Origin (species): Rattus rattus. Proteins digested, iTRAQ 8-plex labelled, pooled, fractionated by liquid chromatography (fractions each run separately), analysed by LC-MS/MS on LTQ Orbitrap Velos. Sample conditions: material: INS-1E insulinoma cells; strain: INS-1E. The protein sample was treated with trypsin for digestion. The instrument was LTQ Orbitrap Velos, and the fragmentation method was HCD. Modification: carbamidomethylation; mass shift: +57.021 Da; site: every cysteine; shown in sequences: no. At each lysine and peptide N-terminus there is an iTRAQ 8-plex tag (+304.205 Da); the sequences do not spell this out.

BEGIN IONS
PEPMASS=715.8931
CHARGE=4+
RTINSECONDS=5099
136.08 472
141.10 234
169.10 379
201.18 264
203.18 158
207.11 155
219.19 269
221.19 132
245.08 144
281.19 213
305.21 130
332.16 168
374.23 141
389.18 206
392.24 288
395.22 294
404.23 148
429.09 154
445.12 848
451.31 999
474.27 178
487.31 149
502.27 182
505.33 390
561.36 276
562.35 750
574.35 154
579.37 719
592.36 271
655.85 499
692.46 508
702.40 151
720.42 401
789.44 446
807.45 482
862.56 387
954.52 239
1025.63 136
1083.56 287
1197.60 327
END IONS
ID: SLSQSFENLLDEPAYGLIQK, 0.99
Modifications: only the fixed ones | Molecular formula: C115[13C]14H206N30[15N]2O40 | Precursor mass error: -1.6 ppm | Share of listed intensity explained: 73% | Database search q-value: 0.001 | Protein match: TBC1 domain family member 15 (Tbc1d15, A6IGK4) | Order not shown by the fragments: L9-A14, G16-L17
Annotation:
- immonium Y, 136.08
- int(PA-28), 141.10
- int(PA), 169.10
- int(DE), 245.08
- cleaved tag, 305.21
- int(PAY), 332.16
- int(PAYG), 389.18
- b1, 392.24
- y1, 451.31
- b2-18, 487.31
- int(PAYGL), 502.27
- b2, 505.33
- y2-18, 561.36
- y2-17, 562.35
- b3-18, 574.35
- y2, 579.37
- b3, 592.36
- y3, 692.46
- b4-18, 702.40
- b4, 720.42
- b5-18, 789.44
- b5, 807.45
- y5, 862.56
- b6, 954.52
- y6, 1025.63
- b7, 1083.56
- b8, 1197.60